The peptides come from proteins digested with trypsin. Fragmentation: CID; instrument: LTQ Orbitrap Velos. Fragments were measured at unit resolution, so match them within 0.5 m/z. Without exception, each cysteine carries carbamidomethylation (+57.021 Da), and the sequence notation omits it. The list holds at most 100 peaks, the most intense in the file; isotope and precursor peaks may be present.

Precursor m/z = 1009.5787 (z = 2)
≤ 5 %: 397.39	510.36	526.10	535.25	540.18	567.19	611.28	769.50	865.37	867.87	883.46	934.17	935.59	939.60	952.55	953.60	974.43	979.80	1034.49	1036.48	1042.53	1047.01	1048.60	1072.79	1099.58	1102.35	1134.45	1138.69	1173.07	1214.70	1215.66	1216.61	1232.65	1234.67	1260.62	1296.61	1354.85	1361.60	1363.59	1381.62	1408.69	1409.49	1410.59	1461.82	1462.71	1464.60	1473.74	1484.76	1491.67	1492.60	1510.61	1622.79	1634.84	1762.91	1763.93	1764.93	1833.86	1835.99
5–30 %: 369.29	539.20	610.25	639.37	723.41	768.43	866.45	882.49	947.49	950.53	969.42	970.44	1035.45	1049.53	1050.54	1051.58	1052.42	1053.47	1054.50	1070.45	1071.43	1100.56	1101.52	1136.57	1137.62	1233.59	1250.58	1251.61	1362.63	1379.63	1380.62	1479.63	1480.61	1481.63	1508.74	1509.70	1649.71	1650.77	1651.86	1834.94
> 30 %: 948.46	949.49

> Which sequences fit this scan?
* VLALLEENSTPQLAGILAR[Label:13C(6)15N(4)] [very high]

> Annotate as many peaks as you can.
948.46 → y9
949.49 → y9 isotope
1049.53 → y10
1050.54 → y10 isotope
539.20 → y5
1136.57 → y11
610.25 → y6
1250.58 → y12
1379.63 → y13
723.41 → y7
1053.47 → b10-NH3
1052.42 → b10-H2O
1380.62 → y13 isotope
882.49 → b8
1479.63 → b14
768.43 → b7
1070.45 → b10
1054.50 → b10-NH3 isotope
969.42 → b9
1480.61 → b14 isotope
639.37 → b6
1649.71 → b16
1362.63 → y13-NH3
1233.59 → y12-NH3
769.50 → b7 isotope
883.46 → b8 isotope
1491.67 → y14-NH3
1763.93 → b17 isotope
540.18 → y5 isotope
1762.91 → b17
1363.59 → y13-NH3 isotope
1408.69 → b13
1232.65 → y12-H2O
1409.49 → b13 isotope
867.87 → y16++
1361.60 → y13-H2O
1833.86 → b18
865.37 → b8-NH3
1234.67 → y12-NH3 isotope
510.36 → b5
1492.60 → y14-NH3 isotope

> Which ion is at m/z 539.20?
The identity of the m/z 539.20 peak is y5: the last 5 residues (GILAR), charge 1+.

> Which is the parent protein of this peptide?
Polyamine deacetylase HDAC10 (HDAC10, Q969S8), residues 605 to 623.